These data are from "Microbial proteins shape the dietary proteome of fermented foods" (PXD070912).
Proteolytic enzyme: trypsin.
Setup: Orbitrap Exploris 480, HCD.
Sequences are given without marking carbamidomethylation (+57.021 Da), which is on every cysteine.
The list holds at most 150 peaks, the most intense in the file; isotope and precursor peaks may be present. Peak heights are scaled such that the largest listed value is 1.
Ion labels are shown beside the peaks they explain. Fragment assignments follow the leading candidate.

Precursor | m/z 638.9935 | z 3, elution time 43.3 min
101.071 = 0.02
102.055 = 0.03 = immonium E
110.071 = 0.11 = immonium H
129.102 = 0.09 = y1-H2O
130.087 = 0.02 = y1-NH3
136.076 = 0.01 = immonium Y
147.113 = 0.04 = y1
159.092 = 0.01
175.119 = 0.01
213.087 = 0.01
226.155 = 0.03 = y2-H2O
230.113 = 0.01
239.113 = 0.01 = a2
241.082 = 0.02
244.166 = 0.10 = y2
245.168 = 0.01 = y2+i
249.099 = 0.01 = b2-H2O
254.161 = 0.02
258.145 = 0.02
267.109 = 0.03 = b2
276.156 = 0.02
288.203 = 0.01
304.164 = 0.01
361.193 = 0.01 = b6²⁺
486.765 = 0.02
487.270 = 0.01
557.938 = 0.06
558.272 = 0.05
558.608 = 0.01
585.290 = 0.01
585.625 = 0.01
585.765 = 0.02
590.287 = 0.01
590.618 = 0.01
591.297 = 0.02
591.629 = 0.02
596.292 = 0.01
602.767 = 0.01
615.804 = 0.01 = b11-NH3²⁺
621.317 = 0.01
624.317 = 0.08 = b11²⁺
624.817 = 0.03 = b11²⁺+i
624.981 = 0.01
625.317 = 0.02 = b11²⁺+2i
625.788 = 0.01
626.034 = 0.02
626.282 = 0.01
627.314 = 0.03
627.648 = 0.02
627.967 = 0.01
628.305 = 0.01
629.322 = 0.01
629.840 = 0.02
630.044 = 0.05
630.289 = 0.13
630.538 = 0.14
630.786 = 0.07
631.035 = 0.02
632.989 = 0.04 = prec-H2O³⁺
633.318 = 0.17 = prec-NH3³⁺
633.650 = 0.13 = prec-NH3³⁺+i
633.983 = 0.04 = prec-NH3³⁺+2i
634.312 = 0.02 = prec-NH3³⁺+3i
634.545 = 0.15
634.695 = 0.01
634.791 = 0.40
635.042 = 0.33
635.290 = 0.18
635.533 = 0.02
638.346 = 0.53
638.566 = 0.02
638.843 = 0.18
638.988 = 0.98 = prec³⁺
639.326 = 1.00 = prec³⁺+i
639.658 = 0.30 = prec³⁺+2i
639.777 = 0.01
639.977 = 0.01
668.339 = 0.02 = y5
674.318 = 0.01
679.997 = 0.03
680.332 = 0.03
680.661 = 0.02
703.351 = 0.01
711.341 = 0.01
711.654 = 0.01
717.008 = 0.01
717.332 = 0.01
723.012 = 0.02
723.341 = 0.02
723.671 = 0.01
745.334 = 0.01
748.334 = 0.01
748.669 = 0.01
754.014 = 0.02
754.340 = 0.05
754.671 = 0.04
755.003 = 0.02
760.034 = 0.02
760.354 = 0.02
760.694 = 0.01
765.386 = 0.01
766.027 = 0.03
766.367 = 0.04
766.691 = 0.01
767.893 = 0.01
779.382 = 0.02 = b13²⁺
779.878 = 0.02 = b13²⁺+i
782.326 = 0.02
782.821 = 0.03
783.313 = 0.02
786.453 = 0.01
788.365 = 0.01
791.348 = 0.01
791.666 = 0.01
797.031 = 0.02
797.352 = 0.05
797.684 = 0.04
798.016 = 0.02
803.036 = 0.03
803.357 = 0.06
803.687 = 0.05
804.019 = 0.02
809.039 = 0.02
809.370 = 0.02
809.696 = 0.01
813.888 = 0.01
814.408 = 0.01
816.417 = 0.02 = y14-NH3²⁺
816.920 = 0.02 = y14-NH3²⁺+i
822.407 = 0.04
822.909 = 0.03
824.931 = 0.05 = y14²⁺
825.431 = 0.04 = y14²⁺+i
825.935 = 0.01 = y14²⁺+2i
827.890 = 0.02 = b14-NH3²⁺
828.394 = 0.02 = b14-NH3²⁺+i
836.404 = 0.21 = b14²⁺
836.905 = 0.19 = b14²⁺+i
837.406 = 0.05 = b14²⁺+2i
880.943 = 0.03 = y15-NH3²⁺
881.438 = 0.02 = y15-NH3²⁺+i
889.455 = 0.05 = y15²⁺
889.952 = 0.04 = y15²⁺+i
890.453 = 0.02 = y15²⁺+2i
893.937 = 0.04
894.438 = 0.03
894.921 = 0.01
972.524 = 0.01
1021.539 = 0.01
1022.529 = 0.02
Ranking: {"HENIARPSRADFYNPK": "90%"}
PTMs: none | Molecular formula: C84H127N27O25 | Calculated monoisotopic mass: 1913.9496 Da | Precursor error: +4.7 ppm | Cleavages seen: 7 of 15 | Observed mass: 1913.959 Da | Stretches of unproven order: N3-R6, P7-D11, F12-Y13